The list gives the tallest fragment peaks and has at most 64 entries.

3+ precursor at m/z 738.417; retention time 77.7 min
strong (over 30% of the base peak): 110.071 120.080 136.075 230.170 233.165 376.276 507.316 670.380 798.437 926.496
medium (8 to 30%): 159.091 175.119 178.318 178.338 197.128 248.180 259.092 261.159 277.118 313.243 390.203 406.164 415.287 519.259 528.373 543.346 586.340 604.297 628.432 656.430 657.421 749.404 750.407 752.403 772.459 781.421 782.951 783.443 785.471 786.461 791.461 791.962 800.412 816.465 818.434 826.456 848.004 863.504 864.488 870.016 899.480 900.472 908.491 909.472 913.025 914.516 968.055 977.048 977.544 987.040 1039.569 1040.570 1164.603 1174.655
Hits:
1. LFEELGK(tmt)QIQQYMK(tmt) (99%)
Modifications: a TMT 6/10/11-plex tag on K7 and a TMT 6/10/11-plex tag on K14
Calculated monoisotopic mass: 2212.2332 Da
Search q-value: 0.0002
Protein: Heat shock 70 kDa protein 4 (HSPA4, P34932)
Taxon: Homo sapiens
Precursor neutral mass: 2212.229 Da
Annotated peaks:
* 120.080 = imm. F
* 136.075 = imm. Y
* 230.170 = cleaved tag
* 233.165 = a2
* 259.092 = EE internal
* 261.159 = b2
* 277.118 = FE internal
* 376.276 = y1
* 390.203 = b3
* 406.164 = FEE internal
* 415.287 = GK(tmt) internal
* 507.316 = y2
* 528.373 = LGK(tmt) internal
* 543.346 = GK(tmt)Q internal
* 656.430 = LGK(tmt)Q internal
* 670.380 = y3
* 782.951 = y9-NH3 2+
* 791.461 = y9 2+
* 791.962 = y9 2+ 13C
* 798.437 = y4
* 848.004 = y10 2+
* 909.472 = y5-NH3
* 926.496 = y5
* 977.048 = y12 2+
* 977.544 = y12 2+ 13C

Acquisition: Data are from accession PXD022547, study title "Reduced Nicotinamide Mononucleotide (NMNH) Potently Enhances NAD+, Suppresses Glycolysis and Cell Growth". The sample under study is from Homo sapiens. The sample: material: cultured cells. Enzyme: trypsin. Acquisition: HCD on Orbitrap Fusion Lumos.